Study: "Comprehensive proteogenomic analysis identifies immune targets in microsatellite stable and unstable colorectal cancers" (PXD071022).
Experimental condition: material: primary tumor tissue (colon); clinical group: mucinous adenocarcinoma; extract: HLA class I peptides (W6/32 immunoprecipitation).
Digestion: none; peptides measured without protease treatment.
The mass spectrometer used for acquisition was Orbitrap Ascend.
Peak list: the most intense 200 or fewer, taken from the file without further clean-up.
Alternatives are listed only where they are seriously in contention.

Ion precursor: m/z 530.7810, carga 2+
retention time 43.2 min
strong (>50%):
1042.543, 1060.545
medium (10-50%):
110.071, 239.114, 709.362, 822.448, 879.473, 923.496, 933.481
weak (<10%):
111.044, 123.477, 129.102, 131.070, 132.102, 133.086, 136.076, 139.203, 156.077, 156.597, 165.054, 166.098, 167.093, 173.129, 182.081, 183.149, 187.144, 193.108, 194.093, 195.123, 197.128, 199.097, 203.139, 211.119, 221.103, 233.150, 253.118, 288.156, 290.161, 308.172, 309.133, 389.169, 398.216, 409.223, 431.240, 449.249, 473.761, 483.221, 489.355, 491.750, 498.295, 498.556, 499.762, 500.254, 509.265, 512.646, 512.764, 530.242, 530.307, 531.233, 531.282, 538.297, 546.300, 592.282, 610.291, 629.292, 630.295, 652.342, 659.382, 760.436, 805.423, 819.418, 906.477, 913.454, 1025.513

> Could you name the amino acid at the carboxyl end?
That is tyrosine (Y).

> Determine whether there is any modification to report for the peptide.
None.

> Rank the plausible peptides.
  HTLGNSLRY - 0.99

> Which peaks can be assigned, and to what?
110.071: imm. H; 136.076: imm. Y; 182.081: y1; 211.119: a2; 221.103: b2-H2O; 239.114: b2; 409.223: b4; 431.240: b8-H2O++; 538.297: y4; 592.282: b6-H2O; 610.291: b6; 652.342: y5; 709.362: y6; 805.423: y7-NH3; 822.448: y7; 879.473: b8; 906.477: y8-NH3; 923.496: y8

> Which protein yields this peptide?
DNA-directed RNA polymerases I and III subunit RPAC2 (POLR1D, P0DPB6), residues 49 to 57.